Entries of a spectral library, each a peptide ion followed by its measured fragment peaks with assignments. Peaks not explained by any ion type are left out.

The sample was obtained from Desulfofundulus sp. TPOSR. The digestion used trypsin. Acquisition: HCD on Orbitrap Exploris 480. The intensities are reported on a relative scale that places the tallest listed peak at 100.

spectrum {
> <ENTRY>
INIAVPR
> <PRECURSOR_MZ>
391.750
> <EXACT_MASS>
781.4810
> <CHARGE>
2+
m/z | Intensität | Zuordnung
---: | ---: | ---:
175.121 | 9 | y1
200.141 | 17 | a2
211.110 | 9 | b2-NH3
228.135 | 57 | b2
255.148 | 16 | y2-NH3
272.173 | 24 | y2
299.172 | 5 | int(NIA)
341.219 | 5 | b3
371.243 | 27 | y3
442.280 | 100 | y4
555.363 | 90 | y5
652.374 | 21 | y6-NH3
669.406 | 79 | y6
}
Probability: 99%

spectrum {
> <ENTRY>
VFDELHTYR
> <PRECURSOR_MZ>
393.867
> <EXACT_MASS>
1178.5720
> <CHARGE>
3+
m/z | Intensität | Zuordnung
---: | ---: | ---:
102.056 | 6 | E immonium
110.072 | 16 | H immonium
120.081 | 100 | F immonium
158.094 | 3 | y1-NH3
175.120 | 27 | y1
219.150 | 16 | a2
247.146 | 4 | b2
279.644 | 6 | y4-H2O^2+
288.649 | 18 | y4^2+
336.189 | 3 | y5-H2O^2+
338.185 | 5 | y2
345.190 | 9 | y5^2+
392.146 | 13 | int(FDE)
400.706 | 10 | y6-H2O^2+
409.715 | 8 | y6^2+
439.233 | 27 | y3
458.224 | 5 | y7-H2O^2+
467.227 | 28 | y7^2+
531.758 | 7 | y8-H2O^2+
540.761 | 23 | y8^2+
558.286 | 7 | y4-H2O
576.291 | 45 | y4
689.376 | 17 | y5
818.421 | 15 | y6
933.445 | 12 | y7
}
Probability: 99%

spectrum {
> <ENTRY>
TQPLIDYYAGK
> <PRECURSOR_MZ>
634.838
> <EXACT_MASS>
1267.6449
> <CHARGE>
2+
m/z | Intensität | Zuordnung
---: | ---: | ---:
101.072 | 5 | Q immonium
129.103 | 25 | y1-H2O
136.077 | 9 | Y immonium
147.113 | 4 | y1
183.149 | 19 | int(PL-CO)
202.120 | 9 | a2
204.135 | 6 | y2
211.146 | 15 | int(PL)
212.103 | 4 | b2-H2O
230.115 | 63 | b2
275.171 | 7 | y3
324.228 | 4 | int(PLI)
438.236 | 8 | y4
439.254 | 10 | int(PLID)
513.201 | 5 | int(DYYA)
520.280 | 42 | y9^2+
601.300 | 12 | y5
602.318 | 11 | int(PLIDY)
716.329 | 20 | y6
829.410 | 34 | y7
942.502 | 17 | y8
1039.552 | 100 | y9
}
Probability: 90%

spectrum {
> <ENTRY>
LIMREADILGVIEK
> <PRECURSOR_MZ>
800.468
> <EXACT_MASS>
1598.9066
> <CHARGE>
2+
m/z | Intensität | Zuordnung
---: | ---: | ---:
102.056 | 5 | E immonium
129.103 | 46 | y1-H2O
130.087 | 20 | y1-NH3
147.114 | 64 | y1
171.114 | 3 | int(LG)
199.181 | 13 | a2
213.160 | 3 | int(VI)
215.141 | 3 | int(IE-CO)
227.176 | 7 | b2
243.135 | 12 | int(IE)
258.146 | 53 | y2-H2O
270.181 | 7 | int(LGV)
276.157 | 67 | y2
300.158 | 4 | int(ADI)
389.241 | 64 | y3
399.227 | 7 | int(DILG)
415.221 | 3 | b7^2+
471.758 | 8 | b8^2+
488.313 | 10 | y4
514.315 | 8 | b4
528.300 | 8 | b9^2+
545.332 | 26 | y5
556.813 | 31 | b10^2+
606.348 | 8 | b11^2+
658.415 | 10 | y6
687.379 | 8 | y12^2+
714.409 | 3 | b6
771.500 | 22 | y7
791.457 | 5 | prec-H2O^2+
791.959 | 16 | prec-NH3^2+
812.404 | 3 | b7-NH3
829.429 | 63 | b7
942.514 | 37 | b8
1055.599 | 34 | b9
1086.612 | 5 | y10
1112.618 | 100 | b10
1183.690 | 32 | a11
1211.690 | 100 | b11
1324.772 | 44 | b12
1325.777 | 47 | b12 iso1
1425.817 | 6 | a13
1453.825 | 34 | b13
1454.821 | 40 | b13 iso1
}
Probability: 99%